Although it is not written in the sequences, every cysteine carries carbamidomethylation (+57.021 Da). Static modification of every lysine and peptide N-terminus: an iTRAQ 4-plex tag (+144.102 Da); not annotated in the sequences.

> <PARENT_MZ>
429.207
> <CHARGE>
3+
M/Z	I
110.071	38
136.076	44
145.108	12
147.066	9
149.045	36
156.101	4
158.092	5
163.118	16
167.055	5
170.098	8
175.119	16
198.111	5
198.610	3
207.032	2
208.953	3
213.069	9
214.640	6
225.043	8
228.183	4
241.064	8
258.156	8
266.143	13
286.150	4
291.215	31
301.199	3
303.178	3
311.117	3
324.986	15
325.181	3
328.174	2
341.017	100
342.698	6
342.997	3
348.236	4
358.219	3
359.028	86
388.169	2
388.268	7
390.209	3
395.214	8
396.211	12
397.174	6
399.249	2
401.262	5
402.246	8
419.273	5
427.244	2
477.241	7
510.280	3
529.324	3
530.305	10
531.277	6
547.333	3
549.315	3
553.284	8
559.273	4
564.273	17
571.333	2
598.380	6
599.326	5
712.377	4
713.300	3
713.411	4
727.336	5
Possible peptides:
  GHGYYSSSQR, probability 99%
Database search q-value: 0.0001
Stretches of unproven order: G1-H2
Peak identities: 110.07 -> imm(H) | 136.08 -> imm(Y) | 145.11 -> intact tag | 158.09 -> y_1-NH3 | 170.10 -> b_2++ | 175.12 -> y_1 | 198.61 -> b_3++ | 286.15 -> y_2-NH3 | 303.18 -> y_2 | 390.21 -> y_3 | 396.21 -> b_3 | 477.24 -> y_4 | 531.28 -> a_4 | 559.27 -> b_4 | 564.27 -> y_5 | 727.34 -> y_6

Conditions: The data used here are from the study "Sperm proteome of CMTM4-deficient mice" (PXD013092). The biological source of the sample is Mus musculus. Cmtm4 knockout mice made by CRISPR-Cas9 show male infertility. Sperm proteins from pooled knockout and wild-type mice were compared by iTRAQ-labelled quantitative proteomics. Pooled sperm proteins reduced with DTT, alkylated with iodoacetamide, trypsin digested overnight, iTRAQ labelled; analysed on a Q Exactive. The sample: material: sperm; itraq mix: Cmtm4 knockout and wild type. Enzyme used for proteolysis: trypsin. Data acquired on Q Exactive.